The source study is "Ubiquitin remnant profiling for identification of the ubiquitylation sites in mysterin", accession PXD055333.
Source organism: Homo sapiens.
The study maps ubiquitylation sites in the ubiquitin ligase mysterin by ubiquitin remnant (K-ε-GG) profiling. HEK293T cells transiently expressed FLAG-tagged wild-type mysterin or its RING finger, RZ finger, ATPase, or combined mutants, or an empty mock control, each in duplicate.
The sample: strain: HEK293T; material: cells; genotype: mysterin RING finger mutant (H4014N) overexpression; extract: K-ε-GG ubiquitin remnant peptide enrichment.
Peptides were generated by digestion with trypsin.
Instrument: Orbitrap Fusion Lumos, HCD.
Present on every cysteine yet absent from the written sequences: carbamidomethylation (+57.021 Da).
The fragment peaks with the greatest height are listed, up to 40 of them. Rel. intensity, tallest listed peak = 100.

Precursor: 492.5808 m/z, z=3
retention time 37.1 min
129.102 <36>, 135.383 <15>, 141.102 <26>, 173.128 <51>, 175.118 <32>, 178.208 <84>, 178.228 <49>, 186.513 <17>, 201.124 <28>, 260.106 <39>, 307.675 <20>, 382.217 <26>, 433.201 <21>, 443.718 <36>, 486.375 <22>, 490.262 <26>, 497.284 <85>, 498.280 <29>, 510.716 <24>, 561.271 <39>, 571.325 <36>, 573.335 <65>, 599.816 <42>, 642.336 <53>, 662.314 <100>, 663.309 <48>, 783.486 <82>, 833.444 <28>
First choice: MQQLAK(gg)TQEER - near certain, 99%
Chemical formula: C59H102N20O22S
Monoisotopic mass: 1474.7198 Da
Intensity explained: 27%
Backbone bonds with an ion: 5 of 10
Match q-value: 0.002
Protein: Heat shock protein 75 kDa, mitochondrial (TRAP1, Q12931)
Taxon: Homo sapiens
Observed mass: 1474.721 Da
Order not shown by the fragments: M1-Q2, Q3-K6
What each peak is: 175.12 -> y1, 260.11 -> b2, 433.20 -> y3, 443.72 -> y6-H2O 2+, 561.27 -> y4, 599.82 -> y9-H2O 2+, 662.31 -> y5